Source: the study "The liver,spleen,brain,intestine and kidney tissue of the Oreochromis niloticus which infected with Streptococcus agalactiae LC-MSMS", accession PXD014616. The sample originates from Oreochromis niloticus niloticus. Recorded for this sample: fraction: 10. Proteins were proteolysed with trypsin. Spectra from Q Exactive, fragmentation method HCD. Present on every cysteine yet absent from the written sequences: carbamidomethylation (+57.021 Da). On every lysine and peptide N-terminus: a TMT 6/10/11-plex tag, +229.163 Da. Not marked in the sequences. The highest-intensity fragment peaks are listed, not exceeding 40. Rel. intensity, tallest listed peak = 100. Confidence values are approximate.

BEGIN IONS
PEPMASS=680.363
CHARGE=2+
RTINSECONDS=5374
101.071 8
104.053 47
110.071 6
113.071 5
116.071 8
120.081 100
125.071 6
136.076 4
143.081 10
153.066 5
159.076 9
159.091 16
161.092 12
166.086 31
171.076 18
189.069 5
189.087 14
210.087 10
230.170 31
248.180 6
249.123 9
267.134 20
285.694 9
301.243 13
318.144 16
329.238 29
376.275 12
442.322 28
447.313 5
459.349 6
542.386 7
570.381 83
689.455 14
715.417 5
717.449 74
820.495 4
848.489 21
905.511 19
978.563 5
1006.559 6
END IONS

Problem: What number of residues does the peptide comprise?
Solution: 10 amino acid residues.

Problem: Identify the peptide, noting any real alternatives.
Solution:
1) VLQFMGTSTF: 99%

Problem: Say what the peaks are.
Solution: Q immonium (101.071) | M immonium (104.053) | F immonium (120.081) | internal GT (159.076) | internal TS-CO (161.092) | y1 (166.086) | internal TS-H2O (171.076) | internal MG (189.069) | internal TS (189.087) | tag ion (230.170) | y2-H2O (249.123) | y2 (267.134) | a1 (301.243) | b1 (329.238) | b2 (442.322) | a3 (542.386) | b3 (570.381) | a4 (689.455) | b4 (717.449) | a5 (820.495) | b5 (848.489) | b6 (905.511) | a7 (978.563) | b7 (1006.559)